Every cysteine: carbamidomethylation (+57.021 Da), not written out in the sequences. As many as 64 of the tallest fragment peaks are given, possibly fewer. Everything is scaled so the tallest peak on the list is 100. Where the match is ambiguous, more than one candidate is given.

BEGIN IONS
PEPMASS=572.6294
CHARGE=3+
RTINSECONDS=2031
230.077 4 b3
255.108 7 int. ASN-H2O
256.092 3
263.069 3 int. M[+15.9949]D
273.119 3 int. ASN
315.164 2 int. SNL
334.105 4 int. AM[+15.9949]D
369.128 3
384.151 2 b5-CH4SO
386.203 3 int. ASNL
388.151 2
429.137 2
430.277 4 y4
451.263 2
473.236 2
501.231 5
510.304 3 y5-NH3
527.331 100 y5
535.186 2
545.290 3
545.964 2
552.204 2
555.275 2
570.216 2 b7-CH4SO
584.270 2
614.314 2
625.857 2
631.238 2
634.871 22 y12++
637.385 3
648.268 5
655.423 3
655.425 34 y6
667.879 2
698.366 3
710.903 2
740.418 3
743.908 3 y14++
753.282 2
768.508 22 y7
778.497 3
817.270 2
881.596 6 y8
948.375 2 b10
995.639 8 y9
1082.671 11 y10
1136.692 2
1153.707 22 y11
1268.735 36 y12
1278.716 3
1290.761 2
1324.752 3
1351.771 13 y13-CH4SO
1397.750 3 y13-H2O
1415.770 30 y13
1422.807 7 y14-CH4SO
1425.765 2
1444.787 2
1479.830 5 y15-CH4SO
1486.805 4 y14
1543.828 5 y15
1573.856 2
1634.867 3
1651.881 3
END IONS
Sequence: GDGAM[+15.9949]DASNLLKPALAR [near certain]
Formula: C71H122N22O25S; Matched intensity: 81%; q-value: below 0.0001; Source protein: Chaperone protein ClpB (clpB, Q9A9T4); Stretches of unproven order: G1-D2, A14-R17

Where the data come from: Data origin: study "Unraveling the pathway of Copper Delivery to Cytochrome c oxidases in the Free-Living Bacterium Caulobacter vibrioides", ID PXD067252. organism=Caulobacter vibrioides NA1000. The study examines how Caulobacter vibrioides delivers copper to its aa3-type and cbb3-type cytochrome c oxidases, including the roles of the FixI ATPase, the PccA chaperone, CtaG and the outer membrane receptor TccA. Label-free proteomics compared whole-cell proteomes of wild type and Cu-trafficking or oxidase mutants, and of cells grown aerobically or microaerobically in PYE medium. Sample conditions: strain: NA1000; material: whole cells. Protease for the digest: trypsin. Which instrument? timsTOF Pro.